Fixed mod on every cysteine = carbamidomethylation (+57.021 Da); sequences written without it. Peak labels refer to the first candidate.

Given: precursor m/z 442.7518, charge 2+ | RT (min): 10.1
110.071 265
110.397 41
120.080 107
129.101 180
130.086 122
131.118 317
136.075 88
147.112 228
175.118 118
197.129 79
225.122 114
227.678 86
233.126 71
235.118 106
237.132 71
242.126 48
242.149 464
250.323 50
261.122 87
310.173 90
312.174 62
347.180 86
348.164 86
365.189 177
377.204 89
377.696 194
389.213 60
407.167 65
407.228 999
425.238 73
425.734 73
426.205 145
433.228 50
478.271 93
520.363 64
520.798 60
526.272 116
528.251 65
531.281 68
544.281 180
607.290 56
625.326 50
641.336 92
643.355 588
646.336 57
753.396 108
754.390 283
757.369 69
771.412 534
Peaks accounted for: 147.11 y1+; 310.17 y2+; 407.23 y3+; 544.28 y4+; 643.36 y5+; 771.41 y6+; 242.15 b2+; 478.27 b4+; 129.10 y1-H2O+; 130.09 y1-NH3+; 526.27 y4-H2O+; 754.39 y6-NH3+; 377.70 y6-NH3++; 225.12 b2-NH3+; 233.13 int. PY-CO; 235.12 int. HP; 237.13 int. VH; 261.12 int. PY; 365.19 int. QVH; 110.07 immonium H; 136.08 immonium Y
Potential peptides:
1. IQVHPYK | 0.99
PTMs: none | Precursor error: -2.9 ppm | Share of listed intensity explained: 68% | Protein: Xaa-Pro aminopeptidase 1 (XPNPEP1, Q9NQW7) | Location: 263-269

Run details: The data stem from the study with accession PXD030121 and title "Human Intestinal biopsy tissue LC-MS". Taxon: Homo sapiens. The protease here was trypsin. Instrument: Orbitrap Exploris 480, HCD.